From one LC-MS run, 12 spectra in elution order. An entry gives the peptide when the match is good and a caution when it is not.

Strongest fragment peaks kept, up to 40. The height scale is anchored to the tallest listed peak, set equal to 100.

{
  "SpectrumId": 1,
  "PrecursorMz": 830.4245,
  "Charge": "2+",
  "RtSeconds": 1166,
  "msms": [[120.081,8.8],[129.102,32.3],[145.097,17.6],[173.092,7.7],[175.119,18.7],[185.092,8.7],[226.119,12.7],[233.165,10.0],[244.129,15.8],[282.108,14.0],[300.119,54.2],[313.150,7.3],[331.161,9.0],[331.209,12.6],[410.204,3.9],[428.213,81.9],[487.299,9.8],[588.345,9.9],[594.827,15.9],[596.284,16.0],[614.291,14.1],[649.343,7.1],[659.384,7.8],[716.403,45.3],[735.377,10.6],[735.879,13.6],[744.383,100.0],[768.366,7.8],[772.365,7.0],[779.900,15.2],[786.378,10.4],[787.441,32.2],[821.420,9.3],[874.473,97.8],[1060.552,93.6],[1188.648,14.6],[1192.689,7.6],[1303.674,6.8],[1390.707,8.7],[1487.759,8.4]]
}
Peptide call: TAPSDKWSAGATGVGVR (99%)
Calculated mass: 1658.8376 Da
Explained intensity: 88%
Bonds covered: 14 of 16
Protein's organism: Aliivibrio salmonicida
Neutral mass: 1658.834 Da
Fragment annotation: {"a2": 145.097, "b2": 173.092, "y1": 175.119, "internal PS": 185.092, "internal DK": 244.129, "internal PSD-18": 282.108, "internal PSD": 300.119, "internal SDK-18": 313.150, "internal SDK": 331.161, "y3": 331.209, "internal PSDK": 428.213, "y5": 487.299, "y6": 588.345, "y12^2+": 594.827, "internal PSDKW": 614.291, "y7": 659.384, "y8": 716.403, "y15-18^2+": 735.377, "y15-18^2+ M+1": 735.879, "y15^2+": 744.383, "b7-18": 768.366, "y16^2+": 779.900, "b7": 786.378, "y9": 787.441, "precursor-18^2+": 821.420, "y10": 874.473, "y11": 1060.552, "y12": 1188.648, "y13": 1303.674, "y14": 1390.707, "y15": 1487.759}

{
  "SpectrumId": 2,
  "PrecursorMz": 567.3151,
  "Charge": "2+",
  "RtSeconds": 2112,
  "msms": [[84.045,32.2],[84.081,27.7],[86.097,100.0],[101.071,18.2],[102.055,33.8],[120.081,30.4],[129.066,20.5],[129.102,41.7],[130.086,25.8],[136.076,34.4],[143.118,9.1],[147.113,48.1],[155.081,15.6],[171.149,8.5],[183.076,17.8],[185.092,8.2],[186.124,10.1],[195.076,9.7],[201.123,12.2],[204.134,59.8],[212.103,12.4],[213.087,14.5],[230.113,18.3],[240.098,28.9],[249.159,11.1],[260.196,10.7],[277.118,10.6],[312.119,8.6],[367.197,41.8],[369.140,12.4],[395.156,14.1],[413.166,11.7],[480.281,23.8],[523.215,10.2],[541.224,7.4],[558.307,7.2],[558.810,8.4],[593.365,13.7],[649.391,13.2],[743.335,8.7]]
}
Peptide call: QQEVFELIK (90%)
Calculated mass: 1132.6128 Da
Explained intensity: 53%
Bonds covered: 3 of 8
Protein's organism: Aliivibrio salmonicida
Neutral mass: 1132.616 Da
Fragment annotation: {"imm E-18": 84.045, "imm K-17": 84.081, "imm L/I": 86.097, "a1": 101.071, "imm E": 102.055, "imm F": 120.081, "y1-18": 129.102, "y1-17": 130.086, "y1": 147.113, "b2-17": 240.098, "y2": 260.196, "b3-17": 369.140, "precursor-18^2+": 558.307, "precursor-17^2+": 558.810, "y5": 649.391, "b6-18": 743.335}

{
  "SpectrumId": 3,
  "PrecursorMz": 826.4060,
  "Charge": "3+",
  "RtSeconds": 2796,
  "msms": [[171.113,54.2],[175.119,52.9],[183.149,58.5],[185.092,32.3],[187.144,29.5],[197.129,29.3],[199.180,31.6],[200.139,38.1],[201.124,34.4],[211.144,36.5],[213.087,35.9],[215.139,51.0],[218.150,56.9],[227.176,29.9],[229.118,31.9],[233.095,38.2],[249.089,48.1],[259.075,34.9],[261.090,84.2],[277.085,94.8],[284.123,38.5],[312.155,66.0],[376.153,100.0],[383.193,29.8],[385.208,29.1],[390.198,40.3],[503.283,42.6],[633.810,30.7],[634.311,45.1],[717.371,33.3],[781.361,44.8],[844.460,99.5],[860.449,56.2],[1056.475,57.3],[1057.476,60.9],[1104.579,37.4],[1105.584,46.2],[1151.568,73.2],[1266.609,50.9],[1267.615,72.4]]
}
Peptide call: M[Oxidation]EVAGFTM[Oxidation]GGADHAIIPIMLGDAK (85%); M[Oxidation]EVAGFTMGGADHAIIPIM[Oxidation]LGDAK (5%)
The fragments leave the site open.
Calculated mass: 2476.1800 Da
Explained intensity: 37%
Bonds covered: 6 of 23
Protein's organism: Aliivibrio salmonicida
Neutral mass: 2476.196 Da
Fragment annotation (first sequence): {"y2-18": 200.139, "y2-17": 201.124, "b2-64": 213.087, "y2": 218.150, "a2": 249.089, "b2-18": 259.075, "b2": 277.085, "b3-64": 312.155, "b3": 376.153, "b4-64": 383.193, "y4": 390.198, "y5": 503.283, "y8": 844.460}

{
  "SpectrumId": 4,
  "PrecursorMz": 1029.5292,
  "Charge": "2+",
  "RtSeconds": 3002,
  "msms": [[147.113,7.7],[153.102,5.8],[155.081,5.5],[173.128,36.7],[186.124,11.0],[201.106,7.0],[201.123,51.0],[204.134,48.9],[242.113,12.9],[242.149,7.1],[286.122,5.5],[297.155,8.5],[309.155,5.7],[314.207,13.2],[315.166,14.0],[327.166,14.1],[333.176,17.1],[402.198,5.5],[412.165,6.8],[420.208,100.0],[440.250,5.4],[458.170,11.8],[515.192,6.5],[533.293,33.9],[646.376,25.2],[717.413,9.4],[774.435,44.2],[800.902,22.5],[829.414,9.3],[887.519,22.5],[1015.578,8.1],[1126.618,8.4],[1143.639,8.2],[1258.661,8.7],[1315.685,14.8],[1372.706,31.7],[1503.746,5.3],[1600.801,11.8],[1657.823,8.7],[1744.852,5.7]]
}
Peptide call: SLLSGPMGGDQQLGALISEGK (99%)
Calculated mass: 2057.0463 Da
Explained intensity: 92%
Bonds covered: 19 of 20
Protein's organism: Aliivibrio salmonicida
Neutral mass: 2057.044 Da
Fragment annotation: {"y1": 147.113, "internal GP": 155.081, "a2": 173.128, "y2-18": 186.124, "b2": 201.123, "y2": 204.134, "internal SGP": 242.113, "internal QL": 242.149, "internal GPM": 286.122, "b3": 314.207, "y3-18": 315.166, "y3": 333.176, "y4-18": 402.198, "y4": 420.208, "b5-18": 440.250, "internal PMGGD": 458.170, "y5": 533.293, "y6": 646.376, "y7": 717.413, "y8": 774.435, "y16^2+": 800.902, "y17^2+": 829.414, "y9": 887.519, "y10": 1015.578, "y11-17": 1126.618, "y11": 1143.639, "y12": 1258.661, "y13": 1315.685, "y14": 1372.706, "y15": 1503.746, "y16": 1600.801, "y17": 1657.823, "y18": 1744.852}

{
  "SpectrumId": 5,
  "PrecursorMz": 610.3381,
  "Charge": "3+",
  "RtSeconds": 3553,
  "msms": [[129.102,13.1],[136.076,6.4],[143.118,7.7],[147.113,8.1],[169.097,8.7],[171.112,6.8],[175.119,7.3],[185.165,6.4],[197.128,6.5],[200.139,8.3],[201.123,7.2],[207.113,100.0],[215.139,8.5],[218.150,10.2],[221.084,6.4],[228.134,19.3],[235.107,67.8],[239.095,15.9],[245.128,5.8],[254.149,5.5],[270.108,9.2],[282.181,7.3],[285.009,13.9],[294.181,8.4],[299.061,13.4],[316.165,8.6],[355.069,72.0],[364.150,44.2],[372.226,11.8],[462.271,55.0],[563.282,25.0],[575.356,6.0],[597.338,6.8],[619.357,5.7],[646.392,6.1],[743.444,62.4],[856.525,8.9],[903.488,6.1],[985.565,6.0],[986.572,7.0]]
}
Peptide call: GTDAQLGAIAVNVSLLMR (40%)
Neutral mass: 1827.992 Da
Fragment annotation: {"y1": 175.119, "y5": 619.357, "y9-17": 985.565, "y9-17 M+1": 986.572}
Apparently also in the isolation window: SFELPALPFAK/2 at m/z 610.34, with y1 147.113, y2 218.150, b2 235.107, b3 364.150, y4 462.271, y5 575.356, y6 646.392, y7 743.444, y8 856.525

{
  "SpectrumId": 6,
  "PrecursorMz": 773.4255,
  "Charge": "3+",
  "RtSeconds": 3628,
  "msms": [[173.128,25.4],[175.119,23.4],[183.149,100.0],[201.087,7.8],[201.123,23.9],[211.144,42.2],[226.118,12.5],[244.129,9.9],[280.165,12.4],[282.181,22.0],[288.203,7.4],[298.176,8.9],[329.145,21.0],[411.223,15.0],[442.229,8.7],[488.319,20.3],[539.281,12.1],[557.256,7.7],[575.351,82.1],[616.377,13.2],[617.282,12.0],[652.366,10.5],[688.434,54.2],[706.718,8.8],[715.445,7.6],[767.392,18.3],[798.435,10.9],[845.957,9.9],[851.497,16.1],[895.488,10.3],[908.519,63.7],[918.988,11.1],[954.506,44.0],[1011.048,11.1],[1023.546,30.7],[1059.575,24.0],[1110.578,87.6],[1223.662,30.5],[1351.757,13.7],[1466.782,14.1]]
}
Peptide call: LSPIAEQLDKISDGYISSLLR (99%)
Calculated mass: 2317.2529 Da
Explained intensity: 90%
Bonds covered: 16 of 20
Protein's organism: Aliivibrio salmonicida
Neutral mass: 2317.255 Da
Fragment annotation: {"a2": 173.128, "y1": 175.119, "internal PI-28": 183.149, "internal AE": 201.087, "b2": 201.123, "internal PI": 211.144, "internal DK": 244.129, "b3-18": 280.165, "internal PIA": 282.181, "y2": 288.203, "b3": 298.176, "internal AEQ": 329.145, "internal PIAE": 411.223, "internal IAEQ": 442.229, "y4": 488.319, "internal PIAEQ": 539.281, "y5": 575.351, "internal PIAEQL": 652.366, "y6": 688.434, "y19^3+": 706.718, "y15-17^2+": 845.957, "y7": 851.497, "y8": 908.519, "y16^2+": 918.988, "y17^2+": 954.506, "y18^2+": 1011.048, "y9": 1023.546, "y19^2+": 1059.575, "y10": 1110.578, "y11": 1223.662, "y12": 1351.757, "y13": 1466.782}

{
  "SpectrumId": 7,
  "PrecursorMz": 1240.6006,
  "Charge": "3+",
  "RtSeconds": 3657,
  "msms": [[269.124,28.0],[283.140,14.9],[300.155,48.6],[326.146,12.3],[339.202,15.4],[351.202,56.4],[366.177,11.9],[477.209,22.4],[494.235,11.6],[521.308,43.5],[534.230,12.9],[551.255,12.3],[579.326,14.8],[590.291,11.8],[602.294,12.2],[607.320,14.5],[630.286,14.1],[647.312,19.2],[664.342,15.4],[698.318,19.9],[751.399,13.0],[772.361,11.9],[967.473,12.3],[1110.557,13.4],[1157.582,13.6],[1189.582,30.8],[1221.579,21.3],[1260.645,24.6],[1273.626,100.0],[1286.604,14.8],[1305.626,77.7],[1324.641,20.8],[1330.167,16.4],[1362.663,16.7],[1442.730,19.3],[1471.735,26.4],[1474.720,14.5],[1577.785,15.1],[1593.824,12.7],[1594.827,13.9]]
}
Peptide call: GELFGPNGPQLPAPNMLM[Oxidation]MDRIPLM[Oxidation]SETEGLFGK (35%); GELFGPNGPQLPAPNM[Oxidation]LMMDRIPLM[Oxidation]SETEGLFGK (30%); GELFGPNGPQLPAPNMLMM[Oxidation]DRIPLM[Oxidation]SETEGLFGK (20%)
The fragments leave the site open.
Protein's organism: Aliivibrio salmonicida
Neutral mass: 3718.780 Da
Fragment annotation (first sequence): {"internal GPN": 269.124, "internal GPQ": 283.140, "b3": 300.155, "internal GPNG": 326.146, "internal PQL": 339.202, "y3": 351.202, "internal PNGP": 366.177, "internal PNGPQ": 494.235, "y5": 521.308, "internal PNGPQL": 607.320, "b7-17": 698.318, "y7": 751.399, "b8": 772.361, "y9": 967.473, "b11": 1110.557, "y21-64^2+": 1189.582, "y21^2+": 1221.579, "b13-18": 1260.645, "y23-64^2+": 1273.626, "y23^2+": 1305.626, "y12": 1324.641, "y26-64^2+": 1442.730, "b15-18": 1471.735, "y26^2+": 1474.720, "y14": 1593.824, "y14 M+1": 1594.827}

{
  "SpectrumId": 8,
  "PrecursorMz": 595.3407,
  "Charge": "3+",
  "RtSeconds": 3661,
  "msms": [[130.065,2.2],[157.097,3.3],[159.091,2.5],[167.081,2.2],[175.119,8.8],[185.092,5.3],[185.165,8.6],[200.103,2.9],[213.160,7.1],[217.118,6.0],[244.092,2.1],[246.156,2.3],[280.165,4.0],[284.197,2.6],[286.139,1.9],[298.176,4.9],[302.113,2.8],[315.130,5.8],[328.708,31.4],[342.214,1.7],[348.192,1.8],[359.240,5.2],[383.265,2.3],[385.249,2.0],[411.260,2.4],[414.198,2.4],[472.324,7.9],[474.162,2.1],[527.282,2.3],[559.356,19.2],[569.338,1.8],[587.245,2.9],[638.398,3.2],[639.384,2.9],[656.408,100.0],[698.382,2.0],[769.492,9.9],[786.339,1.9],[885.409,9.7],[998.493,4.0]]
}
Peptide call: none found
Neutral mass: 1783.000 Da

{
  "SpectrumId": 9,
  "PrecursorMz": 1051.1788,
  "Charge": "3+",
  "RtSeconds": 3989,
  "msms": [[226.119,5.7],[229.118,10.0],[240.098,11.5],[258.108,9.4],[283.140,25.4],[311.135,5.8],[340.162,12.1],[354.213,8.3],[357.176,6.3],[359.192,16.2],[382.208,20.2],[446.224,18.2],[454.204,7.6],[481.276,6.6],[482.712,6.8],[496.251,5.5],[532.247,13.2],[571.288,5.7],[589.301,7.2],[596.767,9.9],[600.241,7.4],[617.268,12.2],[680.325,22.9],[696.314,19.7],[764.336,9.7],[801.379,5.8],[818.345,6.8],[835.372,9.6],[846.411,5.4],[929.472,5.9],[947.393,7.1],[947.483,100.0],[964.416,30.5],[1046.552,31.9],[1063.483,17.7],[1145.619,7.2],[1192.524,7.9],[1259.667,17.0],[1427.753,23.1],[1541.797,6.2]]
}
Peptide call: not identified
Neutral mass: 3150.515 Da

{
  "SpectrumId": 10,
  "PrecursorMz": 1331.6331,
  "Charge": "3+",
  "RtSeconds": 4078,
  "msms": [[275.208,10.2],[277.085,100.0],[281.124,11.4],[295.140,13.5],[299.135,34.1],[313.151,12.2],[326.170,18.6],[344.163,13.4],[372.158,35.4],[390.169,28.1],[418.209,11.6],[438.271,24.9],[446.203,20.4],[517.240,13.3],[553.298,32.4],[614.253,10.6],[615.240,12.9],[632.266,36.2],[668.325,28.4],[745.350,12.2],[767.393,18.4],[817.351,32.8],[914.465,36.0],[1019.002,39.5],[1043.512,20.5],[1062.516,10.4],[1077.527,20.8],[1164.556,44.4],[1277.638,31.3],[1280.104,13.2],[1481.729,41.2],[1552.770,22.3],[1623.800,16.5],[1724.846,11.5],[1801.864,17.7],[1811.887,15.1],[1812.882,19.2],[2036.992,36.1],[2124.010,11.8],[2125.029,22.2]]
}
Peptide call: unidentified
Neutral mass: 3991.877 Da

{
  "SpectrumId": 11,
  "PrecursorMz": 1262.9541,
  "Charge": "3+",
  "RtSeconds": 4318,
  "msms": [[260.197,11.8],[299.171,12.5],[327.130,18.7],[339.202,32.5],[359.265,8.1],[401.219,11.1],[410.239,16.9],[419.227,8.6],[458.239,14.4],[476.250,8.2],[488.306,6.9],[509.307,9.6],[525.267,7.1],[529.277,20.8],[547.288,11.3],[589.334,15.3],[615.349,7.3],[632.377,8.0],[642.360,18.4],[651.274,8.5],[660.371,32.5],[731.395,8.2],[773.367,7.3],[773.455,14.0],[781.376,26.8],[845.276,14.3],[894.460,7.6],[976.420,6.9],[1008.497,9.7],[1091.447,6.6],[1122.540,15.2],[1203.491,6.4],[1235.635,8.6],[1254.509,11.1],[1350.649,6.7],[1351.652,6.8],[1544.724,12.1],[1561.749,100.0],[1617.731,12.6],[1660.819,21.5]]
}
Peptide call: no peptide assigned
Neutral mass: 3785.840 Da

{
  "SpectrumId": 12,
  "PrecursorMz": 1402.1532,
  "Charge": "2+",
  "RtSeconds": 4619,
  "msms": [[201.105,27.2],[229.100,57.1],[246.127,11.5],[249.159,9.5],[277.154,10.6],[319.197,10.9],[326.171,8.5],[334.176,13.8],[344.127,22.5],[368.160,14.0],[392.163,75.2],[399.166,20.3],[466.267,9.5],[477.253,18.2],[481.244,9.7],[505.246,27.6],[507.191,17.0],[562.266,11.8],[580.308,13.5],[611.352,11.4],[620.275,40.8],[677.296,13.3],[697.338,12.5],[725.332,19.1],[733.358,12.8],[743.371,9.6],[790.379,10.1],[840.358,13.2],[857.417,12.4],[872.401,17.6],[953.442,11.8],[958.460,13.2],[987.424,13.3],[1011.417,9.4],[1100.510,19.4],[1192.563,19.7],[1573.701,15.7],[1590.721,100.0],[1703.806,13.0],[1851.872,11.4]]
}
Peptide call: IDPMYLGYFIPWDSFTNYNFATK (99%)
Calculated mass: 2802.3040 Da
Explained intensity: 83%
Bonds covered: 14 of 22
Protein's organism: Aliivibrio salmonicida
Neutral mass: 2802.292 Da
Fragment annotation: {"internal PM-28": 201.105, "internal PM": 229.100, "internal YL-28": 249.159, "internal YL": 277.154, "y3": 319.197, "b3": 326.171, "internal YLG": 334.176, "internal DPM": 344.127, "internal GYF": 368.160, "internal PMY": 392.163, "internal PWD": 399.166, "y4": 466.267, "internal LGYF": 481.244, "internal PMYL": 505.246, "internal DPMY": 507.191, "internal PMYLG": 562.266, "y5": 580.308, "b5": 620.275, "internal PMYLGY": 725.332, "b6": 733.358, "y6": 743.371, "b7": 790.379, "y7": 857.417, "b8": 953.442, "y8": 958.460, "b9": 1100.510, "y10": 1192.563, "y13-17": 1573.701, "y13": 1590.721, "y14": 1703.806}

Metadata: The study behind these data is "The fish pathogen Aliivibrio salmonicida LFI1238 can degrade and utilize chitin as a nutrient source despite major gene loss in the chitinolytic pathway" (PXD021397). The origin of the sample is Aliivibrio salmonicida LFI1238. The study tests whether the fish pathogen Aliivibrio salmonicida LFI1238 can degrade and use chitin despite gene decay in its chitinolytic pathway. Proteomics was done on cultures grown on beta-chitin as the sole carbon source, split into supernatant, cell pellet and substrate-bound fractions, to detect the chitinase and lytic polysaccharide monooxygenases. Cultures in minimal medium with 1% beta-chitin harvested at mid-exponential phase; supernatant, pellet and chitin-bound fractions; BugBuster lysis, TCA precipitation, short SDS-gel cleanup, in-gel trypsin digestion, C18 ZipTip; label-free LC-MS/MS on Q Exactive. The sample: strain: LFI1238; medium: minimal medium with 1% beta-chitin as sole carbon source; time: mid-exponential phase. Proteins were cut into peptides with trypsin. Fragmentation: HCD; instrument: Q Exactive.